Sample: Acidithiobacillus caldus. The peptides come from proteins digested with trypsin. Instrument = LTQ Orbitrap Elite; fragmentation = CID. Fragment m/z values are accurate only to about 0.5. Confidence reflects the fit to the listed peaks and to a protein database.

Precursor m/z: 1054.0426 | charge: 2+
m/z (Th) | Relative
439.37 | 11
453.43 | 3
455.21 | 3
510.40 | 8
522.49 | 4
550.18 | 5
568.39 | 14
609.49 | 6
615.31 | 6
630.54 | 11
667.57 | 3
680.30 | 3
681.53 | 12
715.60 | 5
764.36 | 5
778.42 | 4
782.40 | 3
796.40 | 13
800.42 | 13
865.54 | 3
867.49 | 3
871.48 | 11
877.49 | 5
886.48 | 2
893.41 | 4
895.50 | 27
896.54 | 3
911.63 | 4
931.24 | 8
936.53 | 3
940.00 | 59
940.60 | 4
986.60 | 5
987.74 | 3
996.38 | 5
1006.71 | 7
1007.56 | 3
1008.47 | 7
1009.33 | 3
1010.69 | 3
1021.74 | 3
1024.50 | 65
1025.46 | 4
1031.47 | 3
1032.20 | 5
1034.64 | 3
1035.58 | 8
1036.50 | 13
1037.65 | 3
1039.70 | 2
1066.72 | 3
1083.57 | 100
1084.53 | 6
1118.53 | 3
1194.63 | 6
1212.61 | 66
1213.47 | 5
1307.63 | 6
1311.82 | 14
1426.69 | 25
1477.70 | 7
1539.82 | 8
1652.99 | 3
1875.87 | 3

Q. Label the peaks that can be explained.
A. 630.54 (y7); 800.42 (y9); 871.48 (y10); 986.60 (y11); 1083.57 (y12); 1212.61 (y13); 1311.82 (y14); 1426.69 (y15); 1539.82 (y16); 1652.99 (y17); 940.00 (y19++); 455.21 (b4); 568.39 (b5); 681.53 (b6); 796.40 (b7); 895.50 (b8); 1024.50 (b9); 1307.63 (b12); 1477.70 (b14); 1875.87 (b19); 782.40 (y9-H2O); 1194.63 (y13-H2O); 931.24 (y19-H2O++); 550.18 (b5-H2O); 778.42 (b7-H2O); 877.49 (b8-H2O); 867.49 (a8); 896.54 (b8 13C); 987.74 (y11 13C); 1025.46 (b9 13C); 1084.53 (y12 13C); 1213.47 (y13 13C)

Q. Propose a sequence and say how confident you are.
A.
- DLPELLDVEPDAGLGNGGLGR: secure